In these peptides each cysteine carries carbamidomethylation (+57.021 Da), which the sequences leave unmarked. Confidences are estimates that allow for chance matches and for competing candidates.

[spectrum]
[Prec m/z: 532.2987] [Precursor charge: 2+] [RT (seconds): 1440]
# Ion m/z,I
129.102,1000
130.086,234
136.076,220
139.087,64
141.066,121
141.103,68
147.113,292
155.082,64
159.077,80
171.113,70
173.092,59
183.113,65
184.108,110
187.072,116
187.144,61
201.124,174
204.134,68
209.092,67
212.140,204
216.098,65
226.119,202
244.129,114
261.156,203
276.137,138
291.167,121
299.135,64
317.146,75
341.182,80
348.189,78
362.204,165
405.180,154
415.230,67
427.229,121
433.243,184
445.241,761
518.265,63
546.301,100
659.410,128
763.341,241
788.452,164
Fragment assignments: y1+ +K 147.113, y2+ +N 261.156, y3+ +T 362.204, y4+ +A 433.243, y6+ +II 659.410, y7+ +E 788.452, b2+ +M[+15.9949]K 276.137, b3+ +E 405.180, b4+ +I 518.265, y1-H2O+ 129.102, y1-NH3+ 130.086, y2-NH3+ 244.129, y4-H2O+ 415.230, b2-CH4SO+ 212.140, b3-CH4SO+ 341.182
Sequences that fit:
1. M[+15.9949]KEIIATNK: 0.90
Molecular formula: C45H82N12O15S | Error: +8.0 ppm | Bonds covered: 7 of 8 | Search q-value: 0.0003 | Protein's organism: Treponema denticola | Measured neutral mass: 1062.583 Da | Stretches of unproven order: M1-K2

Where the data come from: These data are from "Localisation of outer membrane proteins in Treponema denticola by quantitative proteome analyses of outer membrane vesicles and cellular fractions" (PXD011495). Organism of origin: Treponema denticola ATCC 35405. The sample: strain: ATCC 35405. The proteins had been digested by trypsin. Fragmentation by HCD; spectra measured on Q Exactive.